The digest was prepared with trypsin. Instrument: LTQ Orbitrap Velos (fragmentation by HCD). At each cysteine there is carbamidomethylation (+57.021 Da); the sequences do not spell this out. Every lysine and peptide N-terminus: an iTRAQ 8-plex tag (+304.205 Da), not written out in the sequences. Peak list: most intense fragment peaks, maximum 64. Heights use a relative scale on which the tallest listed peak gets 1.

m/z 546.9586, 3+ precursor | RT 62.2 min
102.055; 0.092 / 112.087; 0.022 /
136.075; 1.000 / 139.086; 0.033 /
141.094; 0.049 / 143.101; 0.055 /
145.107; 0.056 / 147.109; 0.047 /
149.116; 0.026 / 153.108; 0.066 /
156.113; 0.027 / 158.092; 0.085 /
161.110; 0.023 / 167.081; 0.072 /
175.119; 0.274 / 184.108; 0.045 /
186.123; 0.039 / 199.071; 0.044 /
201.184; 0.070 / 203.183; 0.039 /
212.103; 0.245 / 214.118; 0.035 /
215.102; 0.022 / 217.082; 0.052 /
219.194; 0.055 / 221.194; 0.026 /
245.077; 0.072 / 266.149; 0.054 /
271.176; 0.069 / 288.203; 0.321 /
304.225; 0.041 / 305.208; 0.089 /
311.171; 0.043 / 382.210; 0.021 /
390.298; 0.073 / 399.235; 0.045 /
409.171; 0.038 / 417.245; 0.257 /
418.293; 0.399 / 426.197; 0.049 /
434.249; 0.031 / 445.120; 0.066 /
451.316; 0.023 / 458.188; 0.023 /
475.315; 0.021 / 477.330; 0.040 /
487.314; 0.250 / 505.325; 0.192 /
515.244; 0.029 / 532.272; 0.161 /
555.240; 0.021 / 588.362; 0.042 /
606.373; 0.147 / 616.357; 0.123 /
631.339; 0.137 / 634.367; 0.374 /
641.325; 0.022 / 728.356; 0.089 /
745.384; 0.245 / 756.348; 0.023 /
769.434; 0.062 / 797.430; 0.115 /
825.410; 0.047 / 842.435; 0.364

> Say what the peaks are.
ion	m/z
Imm-E	102.055
Imm-R-NH3	112.087
Imm-Y	136.075
y1-NH3	158.092
y1	175.119
PN-CO internal	184.108
NV-CO internal	186.123
SE-H2O internal	199.071
PN internal	212.103
NV internal	214.118
VD internal	215.102
SE internal	217.082
DE internal	245.077
y2-NH3	271.176
y2	288.203
intact tag	305.208
PNV internal	311.171
a1	390.298
y3-H2O	399.235
y3	417.245
b1	418.293
PNVD internal	426.197
NVDE internal	458.188
a2	477.330
b2-H2O	487.314
b2	505.325
y4-NH3	515.244
y4	532.272
PNVDE internal	555.240
a3	606.373
b3-H2O	616.357
y5	631.339
b3	634.367
y6-NH3	728.356
y6	745.384
a4	769.434
b4	797.430
y7-NH3	825.410
y7	842.435

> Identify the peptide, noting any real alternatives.
LSEYPNVDELR [0.99]

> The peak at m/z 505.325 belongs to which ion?
Assignment for m/z 505.325: b2, i.e. the first 2 residues (LS), charge 1+.

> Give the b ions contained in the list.
b1, b2, b3 and b4.